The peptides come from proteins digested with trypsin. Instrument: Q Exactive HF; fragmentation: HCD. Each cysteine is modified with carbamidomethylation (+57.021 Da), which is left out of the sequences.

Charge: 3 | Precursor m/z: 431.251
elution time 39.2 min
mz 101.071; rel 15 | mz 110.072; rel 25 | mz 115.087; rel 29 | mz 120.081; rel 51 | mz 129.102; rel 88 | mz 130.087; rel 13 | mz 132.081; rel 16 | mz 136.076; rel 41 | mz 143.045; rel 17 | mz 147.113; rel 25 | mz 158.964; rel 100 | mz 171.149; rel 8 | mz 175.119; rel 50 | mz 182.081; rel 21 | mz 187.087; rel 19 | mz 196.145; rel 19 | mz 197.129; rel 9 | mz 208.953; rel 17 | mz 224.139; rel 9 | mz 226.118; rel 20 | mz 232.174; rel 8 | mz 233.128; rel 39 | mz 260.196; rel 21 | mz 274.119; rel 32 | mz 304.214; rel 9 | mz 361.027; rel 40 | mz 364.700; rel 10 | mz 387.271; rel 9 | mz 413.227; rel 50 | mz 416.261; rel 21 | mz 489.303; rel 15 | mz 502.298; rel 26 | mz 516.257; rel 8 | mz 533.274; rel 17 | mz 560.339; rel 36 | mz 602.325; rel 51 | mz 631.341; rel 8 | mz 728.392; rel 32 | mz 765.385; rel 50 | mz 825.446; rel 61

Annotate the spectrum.
- 175.119: y1
- 387.271: y3
- 502.298: y4
- 631.341: y5
- 728.392: y6
- 364.700: y6(2+)
- 825.446: y7
- 413.227: y7(2+)
- 226.118: b2
- 101.071: Imm-Q

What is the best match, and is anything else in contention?
PQLKPPEDIVR
Confidence: almost certain
Close rivals: -

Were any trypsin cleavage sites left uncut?
Missed cleavages: none.

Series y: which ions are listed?
y1, y3, y4, y5, y6 and y7.